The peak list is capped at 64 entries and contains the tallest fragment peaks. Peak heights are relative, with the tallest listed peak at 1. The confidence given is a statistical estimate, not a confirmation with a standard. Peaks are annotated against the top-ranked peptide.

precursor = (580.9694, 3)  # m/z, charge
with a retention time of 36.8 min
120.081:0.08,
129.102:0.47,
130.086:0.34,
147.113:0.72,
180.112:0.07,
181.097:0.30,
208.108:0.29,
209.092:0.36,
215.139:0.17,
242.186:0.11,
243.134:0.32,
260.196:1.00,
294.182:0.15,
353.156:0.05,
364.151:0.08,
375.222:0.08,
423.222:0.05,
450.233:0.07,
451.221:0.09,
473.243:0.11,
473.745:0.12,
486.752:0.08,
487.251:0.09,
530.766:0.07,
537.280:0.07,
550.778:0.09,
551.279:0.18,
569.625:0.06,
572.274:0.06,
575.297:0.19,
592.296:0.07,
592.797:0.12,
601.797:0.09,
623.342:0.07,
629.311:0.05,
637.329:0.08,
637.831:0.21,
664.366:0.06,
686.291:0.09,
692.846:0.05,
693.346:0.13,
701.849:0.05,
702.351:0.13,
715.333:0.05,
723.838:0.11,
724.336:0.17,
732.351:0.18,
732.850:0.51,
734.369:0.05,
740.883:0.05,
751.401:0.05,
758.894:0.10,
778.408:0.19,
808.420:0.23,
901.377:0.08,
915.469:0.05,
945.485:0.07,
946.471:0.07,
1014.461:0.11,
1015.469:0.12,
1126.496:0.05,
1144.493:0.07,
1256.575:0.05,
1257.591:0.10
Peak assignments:
120.081: imm(F)
129.102: y1-H2O
130.086: y1-NH3
147.113: y1
208.108: b2-H2O
209.092: b2-NH3
215.139: int LT
242.186: y2-H2O
243.134: int LE
260.196: y2
353.156: int TNH
364.151: int TFD
375.222: y3
450.233: b4-H2O
451.221: b4-NH3
473.243: y8^2
473.745: y8^2 isotope
486.752: b9-H2O^2
487.251: b9-H2O^2 isotope
550.778: b10-H2O^2
551.279: b10-NH3^2
572.274: y10-NH3^2
575.297: prec-NH3^3
601.797: b11-NH3^2
623.342: y5
637.329: y11^2
664.366: b6-H2O
692.846: y12-H2O^2
693.346: y12-NH3^2
701.849: y12^2
732.351: b13-H2O^2
732.850: b13-NH3^2
734.369: y6-NH3
751.401: y6
778.408: b7-H2O
808.420: y7
915.469: b8-H2O
945.485: y8
Proposed peptide: QPLELTNHGQTFDIK
Assignment confidence: confident, 99%
Mods: none | Formula: C77H121N21O25 | Calculated monoisotopic mass: 1739.8842 Da | Share of listed intensity explained: 73% | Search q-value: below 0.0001 | Neutral mass: 1739.886 Da | Order not shown by the fragments: Q1-L3, L5-N7, T11-F12

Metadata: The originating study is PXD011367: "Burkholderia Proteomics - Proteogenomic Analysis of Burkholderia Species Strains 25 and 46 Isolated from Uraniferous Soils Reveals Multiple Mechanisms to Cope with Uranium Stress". Taxon: Burkholderia sp. H5.7(2011). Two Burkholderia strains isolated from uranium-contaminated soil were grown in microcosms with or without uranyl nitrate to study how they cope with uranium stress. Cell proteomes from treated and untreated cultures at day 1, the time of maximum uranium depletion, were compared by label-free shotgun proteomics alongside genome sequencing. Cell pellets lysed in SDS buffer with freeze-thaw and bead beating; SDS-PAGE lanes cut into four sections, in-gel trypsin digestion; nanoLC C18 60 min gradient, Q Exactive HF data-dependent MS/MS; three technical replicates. Recorded for this sample: strain: SRS-46; genome: SAMN08567954; material: cells; treatment: untreated (no uranium); dose: 0 µM uranium; time: 1 day; medium: 4 M medium with 0.04% yeast extract. Digestion was done with trypsin.